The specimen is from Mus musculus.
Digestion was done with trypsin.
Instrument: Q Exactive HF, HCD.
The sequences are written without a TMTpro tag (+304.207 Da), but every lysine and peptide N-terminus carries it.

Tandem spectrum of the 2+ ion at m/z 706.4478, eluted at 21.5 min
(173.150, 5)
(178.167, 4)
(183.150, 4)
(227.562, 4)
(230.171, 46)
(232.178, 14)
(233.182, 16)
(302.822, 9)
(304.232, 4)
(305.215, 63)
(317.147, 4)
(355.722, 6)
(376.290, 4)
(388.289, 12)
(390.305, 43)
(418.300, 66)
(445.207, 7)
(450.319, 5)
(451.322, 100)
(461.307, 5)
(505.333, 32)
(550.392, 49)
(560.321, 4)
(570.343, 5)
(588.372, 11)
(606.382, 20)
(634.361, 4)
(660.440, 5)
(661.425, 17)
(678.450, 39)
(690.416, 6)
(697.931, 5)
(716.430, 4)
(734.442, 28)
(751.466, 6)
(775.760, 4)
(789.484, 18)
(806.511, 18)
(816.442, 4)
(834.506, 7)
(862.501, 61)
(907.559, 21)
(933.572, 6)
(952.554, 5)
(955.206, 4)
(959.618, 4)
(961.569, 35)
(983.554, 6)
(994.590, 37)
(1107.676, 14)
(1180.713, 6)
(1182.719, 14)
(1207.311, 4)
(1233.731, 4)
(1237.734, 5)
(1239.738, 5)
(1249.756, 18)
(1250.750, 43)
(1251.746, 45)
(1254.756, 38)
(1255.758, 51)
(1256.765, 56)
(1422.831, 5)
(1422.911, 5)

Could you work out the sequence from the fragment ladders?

Taking the precursor at m/z 706.4478 with its charge of 2+, we get a neutral mass of 1410.881 Da.

Take water plus a proton (19.018) as the start and read the y series from the C-terminus:
y1 451.322: +432.304 = K(+304.21)
y2 550.392: +99.070 = V
y3 678.450: +128.058 = Q
y4 806.511: +128.061 = Q
y5 907.559: +101.048 = T
y6 994.590: +87.031 = S
From the last y ion up to MH+: 417.30 = L/I with the terminal +304.21

Reading from the N-terminal end, the b series starts at a proton (1.007):
b1 418.300: +417.293 = L/I with the terminal +304.21
b2 505.333: +87.033 = S
b3 606.382: +101.049 = T
b4 734.442: +128.060 = Q
b5 862.501: +128.059 = Q
b6 961.569: +99.068 = V
(MH+ - H2O) less the final b ion: 432.31 = K(+304.21)

Record: peptide ISTQQVK, matched; mass 1410.869 Da, calculated. The ladders do not distinguish L from I.

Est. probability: 99%
Explained peaks: cleaved tag = 305.215, internal-STQ = 317.147, a1 = 390.305, b1 = 418.300, internal-STQQ = 445.207, y1 = 451.322, b2 = 505.333, y2 = 550.392, b3-H2O = 588.372, b3 = 606.382, y3-H2O = 660.440, y3-NH3 = 661.425, y3 = 678.450, parent-NH3 2+ = 697.931, b4-H2O = 716.430, b4 = 734.442, y4-NH3 = 789.484, y4 = 806.511, a5 = 834.506, b5 = 862.501, y5 = 907.559, a6 = 933.572, b6 = 961.569, y6 = 994.590